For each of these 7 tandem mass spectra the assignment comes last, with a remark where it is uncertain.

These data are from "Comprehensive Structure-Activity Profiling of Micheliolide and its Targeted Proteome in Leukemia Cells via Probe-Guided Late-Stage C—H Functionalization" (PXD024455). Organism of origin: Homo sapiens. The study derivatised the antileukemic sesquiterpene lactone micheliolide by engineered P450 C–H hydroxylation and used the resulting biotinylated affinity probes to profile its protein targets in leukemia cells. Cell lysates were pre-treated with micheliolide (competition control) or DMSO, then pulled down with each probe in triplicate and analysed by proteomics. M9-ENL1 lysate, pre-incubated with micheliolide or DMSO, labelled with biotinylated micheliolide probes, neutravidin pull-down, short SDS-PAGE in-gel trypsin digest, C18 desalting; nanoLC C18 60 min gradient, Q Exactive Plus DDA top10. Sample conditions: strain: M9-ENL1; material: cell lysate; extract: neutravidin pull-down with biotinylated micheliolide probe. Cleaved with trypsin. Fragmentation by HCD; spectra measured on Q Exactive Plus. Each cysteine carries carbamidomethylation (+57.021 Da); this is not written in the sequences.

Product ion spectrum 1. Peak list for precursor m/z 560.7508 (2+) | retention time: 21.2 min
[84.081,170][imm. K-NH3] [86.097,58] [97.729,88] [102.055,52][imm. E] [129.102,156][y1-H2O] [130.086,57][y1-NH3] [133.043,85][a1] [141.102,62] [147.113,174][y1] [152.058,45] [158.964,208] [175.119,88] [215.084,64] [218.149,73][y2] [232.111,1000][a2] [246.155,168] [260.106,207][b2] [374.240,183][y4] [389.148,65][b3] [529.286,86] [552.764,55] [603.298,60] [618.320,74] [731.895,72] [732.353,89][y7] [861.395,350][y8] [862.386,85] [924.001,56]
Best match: CVEENN(+0.98)GVAK (prob. 0.95); alternatively CVEEN(+0.98)NGVAK (prob. 0.05)
Positional isomers that this scan does not fully resolve.

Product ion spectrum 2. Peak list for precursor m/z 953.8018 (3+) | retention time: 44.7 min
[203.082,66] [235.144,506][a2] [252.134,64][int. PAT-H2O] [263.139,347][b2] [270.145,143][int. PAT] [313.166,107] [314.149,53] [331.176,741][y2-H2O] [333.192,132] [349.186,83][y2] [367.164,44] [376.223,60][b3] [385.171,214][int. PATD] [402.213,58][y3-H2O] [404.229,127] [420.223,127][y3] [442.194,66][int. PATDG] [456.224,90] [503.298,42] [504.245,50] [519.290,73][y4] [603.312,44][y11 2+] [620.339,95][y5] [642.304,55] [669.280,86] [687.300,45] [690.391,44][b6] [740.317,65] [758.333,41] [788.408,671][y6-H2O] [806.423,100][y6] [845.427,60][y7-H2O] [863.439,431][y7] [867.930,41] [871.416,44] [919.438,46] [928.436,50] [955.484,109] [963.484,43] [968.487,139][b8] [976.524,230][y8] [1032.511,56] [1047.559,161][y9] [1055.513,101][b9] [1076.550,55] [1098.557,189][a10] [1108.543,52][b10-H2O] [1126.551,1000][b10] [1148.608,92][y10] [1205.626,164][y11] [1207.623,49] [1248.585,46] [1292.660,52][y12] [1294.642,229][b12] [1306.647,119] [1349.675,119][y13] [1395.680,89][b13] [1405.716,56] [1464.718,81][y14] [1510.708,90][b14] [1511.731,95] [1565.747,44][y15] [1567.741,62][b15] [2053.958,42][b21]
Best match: YVLTGRYDSAPATDGSGTALGWTVAW(+15.99)K (prob. 0.70)

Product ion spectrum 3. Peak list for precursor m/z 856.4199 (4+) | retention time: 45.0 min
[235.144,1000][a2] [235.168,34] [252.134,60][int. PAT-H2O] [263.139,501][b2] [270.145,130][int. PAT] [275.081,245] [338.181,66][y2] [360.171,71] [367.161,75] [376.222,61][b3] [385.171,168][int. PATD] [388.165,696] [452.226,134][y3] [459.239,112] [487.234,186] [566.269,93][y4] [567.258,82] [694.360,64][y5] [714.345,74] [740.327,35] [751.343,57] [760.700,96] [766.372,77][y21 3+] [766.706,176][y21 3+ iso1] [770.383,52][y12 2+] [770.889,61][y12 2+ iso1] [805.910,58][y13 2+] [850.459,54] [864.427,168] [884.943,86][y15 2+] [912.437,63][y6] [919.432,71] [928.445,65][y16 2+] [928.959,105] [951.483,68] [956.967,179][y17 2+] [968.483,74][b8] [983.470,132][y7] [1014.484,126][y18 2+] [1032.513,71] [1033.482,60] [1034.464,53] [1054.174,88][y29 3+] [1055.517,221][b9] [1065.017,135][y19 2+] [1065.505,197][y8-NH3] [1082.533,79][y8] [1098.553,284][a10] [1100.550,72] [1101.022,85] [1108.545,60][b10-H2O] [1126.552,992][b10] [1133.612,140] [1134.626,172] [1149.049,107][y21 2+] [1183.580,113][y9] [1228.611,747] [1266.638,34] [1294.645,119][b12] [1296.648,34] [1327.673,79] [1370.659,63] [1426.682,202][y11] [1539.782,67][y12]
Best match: YVLTGRYDSAPATDGSGTALGWTVAW(+31.99)KNNYR (prob. 0.90)

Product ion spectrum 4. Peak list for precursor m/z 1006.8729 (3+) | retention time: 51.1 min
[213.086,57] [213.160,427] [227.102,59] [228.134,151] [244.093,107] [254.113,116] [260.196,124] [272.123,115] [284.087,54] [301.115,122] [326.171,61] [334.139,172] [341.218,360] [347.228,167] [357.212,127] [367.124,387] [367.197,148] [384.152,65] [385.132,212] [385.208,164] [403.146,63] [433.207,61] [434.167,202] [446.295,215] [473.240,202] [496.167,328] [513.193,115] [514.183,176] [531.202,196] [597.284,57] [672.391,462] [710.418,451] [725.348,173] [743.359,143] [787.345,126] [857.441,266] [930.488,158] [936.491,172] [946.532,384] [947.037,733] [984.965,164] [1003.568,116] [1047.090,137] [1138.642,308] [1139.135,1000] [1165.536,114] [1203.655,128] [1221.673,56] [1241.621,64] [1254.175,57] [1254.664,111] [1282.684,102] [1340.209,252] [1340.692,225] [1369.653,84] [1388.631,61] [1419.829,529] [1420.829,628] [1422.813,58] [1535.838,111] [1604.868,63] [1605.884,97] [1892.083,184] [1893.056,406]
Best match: unassigned

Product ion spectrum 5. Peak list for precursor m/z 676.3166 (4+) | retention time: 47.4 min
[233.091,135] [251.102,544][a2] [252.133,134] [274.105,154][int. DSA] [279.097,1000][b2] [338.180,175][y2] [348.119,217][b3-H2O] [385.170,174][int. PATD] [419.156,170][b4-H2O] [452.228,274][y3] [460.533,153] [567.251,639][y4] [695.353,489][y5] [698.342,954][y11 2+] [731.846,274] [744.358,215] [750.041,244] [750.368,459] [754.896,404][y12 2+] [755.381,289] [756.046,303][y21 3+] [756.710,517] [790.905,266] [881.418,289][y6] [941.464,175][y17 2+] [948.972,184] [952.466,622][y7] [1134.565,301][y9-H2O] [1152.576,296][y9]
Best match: YDSAPATDGSGTALGWTVAWKN(+0.98)NYR (prob. 0.65); alternatively YDSAPATDGSGTALGWTVAWKNN(+0.98)YR (prob. 0.35)
Positional isomers that this scan does not fully resolve.

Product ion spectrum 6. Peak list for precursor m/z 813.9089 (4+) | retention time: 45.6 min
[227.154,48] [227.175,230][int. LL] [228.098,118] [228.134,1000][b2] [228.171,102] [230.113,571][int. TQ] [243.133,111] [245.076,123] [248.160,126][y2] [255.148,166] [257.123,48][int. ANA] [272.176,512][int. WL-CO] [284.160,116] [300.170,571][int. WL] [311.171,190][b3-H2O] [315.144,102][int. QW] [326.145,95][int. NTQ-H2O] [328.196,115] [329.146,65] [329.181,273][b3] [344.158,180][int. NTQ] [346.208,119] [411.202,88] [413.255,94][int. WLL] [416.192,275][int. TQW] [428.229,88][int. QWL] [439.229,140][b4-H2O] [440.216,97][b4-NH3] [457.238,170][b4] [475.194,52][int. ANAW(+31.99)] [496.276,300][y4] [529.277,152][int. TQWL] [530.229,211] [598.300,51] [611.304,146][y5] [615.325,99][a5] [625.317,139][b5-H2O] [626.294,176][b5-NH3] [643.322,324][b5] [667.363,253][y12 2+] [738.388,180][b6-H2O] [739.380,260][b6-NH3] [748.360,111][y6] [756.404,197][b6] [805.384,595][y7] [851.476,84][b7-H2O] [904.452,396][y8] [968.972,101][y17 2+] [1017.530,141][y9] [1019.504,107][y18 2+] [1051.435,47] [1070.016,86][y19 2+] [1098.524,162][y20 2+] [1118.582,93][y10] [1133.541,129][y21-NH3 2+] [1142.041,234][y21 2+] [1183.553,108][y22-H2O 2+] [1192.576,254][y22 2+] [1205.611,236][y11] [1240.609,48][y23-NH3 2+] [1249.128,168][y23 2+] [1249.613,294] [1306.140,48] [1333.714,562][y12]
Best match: INTQWLLTSGTTEANAW(+31.99)KSTLVGHDTFTK (prob. 0.80)

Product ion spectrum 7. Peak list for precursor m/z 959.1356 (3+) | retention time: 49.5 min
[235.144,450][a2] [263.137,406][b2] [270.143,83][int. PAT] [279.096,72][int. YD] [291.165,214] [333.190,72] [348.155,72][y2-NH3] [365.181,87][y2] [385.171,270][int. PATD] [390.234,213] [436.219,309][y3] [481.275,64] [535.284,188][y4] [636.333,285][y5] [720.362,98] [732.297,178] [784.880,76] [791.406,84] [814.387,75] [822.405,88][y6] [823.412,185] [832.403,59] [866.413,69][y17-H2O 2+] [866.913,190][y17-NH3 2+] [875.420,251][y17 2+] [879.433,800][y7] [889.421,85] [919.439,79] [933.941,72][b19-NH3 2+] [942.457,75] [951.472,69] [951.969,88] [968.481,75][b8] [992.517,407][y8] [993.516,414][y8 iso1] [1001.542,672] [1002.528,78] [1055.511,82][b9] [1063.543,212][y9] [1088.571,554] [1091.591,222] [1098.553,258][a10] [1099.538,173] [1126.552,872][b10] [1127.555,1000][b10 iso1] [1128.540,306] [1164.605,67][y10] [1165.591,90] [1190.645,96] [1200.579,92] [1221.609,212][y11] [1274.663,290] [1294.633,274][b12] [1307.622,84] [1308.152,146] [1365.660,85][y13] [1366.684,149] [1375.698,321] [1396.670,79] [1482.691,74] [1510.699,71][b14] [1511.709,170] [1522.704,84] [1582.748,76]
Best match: YVLTGRYDSAPATDGSGTALGWTVAW(+31.99)K (prob. 0.90)